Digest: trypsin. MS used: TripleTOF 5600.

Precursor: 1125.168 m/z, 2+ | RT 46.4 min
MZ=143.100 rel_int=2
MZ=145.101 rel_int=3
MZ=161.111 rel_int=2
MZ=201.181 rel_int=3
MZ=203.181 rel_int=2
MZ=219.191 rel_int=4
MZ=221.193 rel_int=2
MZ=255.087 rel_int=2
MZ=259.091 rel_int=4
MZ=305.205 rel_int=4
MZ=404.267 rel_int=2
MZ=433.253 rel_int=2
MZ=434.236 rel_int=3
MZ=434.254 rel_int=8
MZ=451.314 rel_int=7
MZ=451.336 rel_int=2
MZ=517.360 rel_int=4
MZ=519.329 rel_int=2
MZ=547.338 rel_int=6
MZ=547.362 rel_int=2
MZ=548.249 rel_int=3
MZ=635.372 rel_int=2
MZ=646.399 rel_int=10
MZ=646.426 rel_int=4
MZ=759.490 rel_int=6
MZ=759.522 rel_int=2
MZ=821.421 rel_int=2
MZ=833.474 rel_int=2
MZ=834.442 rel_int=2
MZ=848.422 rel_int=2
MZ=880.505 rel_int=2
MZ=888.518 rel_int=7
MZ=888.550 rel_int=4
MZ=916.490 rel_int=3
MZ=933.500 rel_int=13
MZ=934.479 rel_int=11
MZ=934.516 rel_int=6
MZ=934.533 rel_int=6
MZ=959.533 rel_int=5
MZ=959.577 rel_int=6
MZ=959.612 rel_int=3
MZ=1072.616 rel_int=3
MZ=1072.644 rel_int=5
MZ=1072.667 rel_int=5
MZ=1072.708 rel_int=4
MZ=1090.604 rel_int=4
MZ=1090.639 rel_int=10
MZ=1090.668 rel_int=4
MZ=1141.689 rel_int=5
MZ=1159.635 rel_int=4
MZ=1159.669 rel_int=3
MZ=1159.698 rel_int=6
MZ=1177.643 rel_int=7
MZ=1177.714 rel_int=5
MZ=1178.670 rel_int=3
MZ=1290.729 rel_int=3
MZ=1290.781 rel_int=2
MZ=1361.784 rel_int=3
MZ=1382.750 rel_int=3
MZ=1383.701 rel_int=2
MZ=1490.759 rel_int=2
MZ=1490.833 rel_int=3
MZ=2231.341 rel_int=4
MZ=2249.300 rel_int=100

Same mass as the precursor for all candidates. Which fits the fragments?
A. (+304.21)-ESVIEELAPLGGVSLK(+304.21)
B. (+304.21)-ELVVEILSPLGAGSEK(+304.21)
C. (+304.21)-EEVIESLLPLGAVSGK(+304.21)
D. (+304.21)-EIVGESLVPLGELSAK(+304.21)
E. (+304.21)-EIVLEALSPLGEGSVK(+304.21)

(+304.21)-EIVLEALSPLGEGSVK(+304.21), labeled E. For the b and y ions, the match counts are 2 for A, 4 for B, 2 for C, 4 for D and 14 for E.

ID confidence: 0.99
Fragment matches:
434.254,b1+
451.314,y1+
547.338,b2+
646.399,b3+
759.490,b4+
880.505,y6+
888.550,b5+
959.577,b6+
1072.644,y8-H2O+
1072.667,b7+
1090.639,y8+
1141.689,b8-H2O+
1159.669,y9-H2O+
1159.698,b8+
1290.781,y10+
1361.784,y11+
1490.833,y12+